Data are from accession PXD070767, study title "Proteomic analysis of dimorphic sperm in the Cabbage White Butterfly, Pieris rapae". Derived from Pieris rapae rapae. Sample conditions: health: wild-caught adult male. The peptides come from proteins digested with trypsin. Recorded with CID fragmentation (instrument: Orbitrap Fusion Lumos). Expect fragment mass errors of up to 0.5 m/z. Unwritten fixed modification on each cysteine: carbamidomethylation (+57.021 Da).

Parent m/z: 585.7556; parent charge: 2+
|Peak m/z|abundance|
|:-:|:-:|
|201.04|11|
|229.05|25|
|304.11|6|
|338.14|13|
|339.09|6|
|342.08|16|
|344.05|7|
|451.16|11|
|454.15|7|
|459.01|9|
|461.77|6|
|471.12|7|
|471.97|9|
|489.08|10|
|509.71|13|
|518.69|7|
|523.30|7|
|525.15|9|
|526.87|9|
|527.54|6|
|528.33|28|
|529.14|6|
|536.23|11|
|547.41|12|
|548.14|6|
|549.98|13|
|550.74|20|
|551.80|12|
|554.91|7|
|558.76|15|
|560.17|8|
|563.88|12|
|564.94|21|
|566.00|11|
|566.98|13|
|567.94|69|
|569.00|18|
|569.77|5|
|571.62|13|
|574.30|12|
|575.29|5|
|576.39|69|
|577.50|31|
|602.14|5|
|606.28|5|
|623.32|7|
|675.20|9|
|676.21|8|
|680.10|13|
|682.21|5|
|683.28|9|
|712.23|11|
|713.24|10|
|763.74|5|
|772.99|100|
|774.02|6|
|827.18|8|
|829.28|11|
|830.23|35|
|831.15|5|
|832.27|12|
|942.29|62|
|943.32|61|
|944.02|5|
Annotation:
y2 +ER: 304.11
y3 +F: 451.16
y5 +FN: 712.23
y6 +D: 827.18
y7 +D: 942.29
y7²⁺: 471.97
y8²⁺ +E: 536.23
b2 +VE: 229.05
b3 +D: 344.05
b4 +D: 459.01
b5 +F: 606.28
y4-NH3: 548.14
a2: 201.04
p-H2O²⁺: 576.39
Peptide matches:
#1 VEDDFNFER, probability 99%
Modifications: none | Elemental formula: C51H71N13O19 | Error: -1.9 ppm | Backbone bonds with an ion: 7 of 8 | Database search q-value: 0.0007 | Stretches of unproven order: E8-R9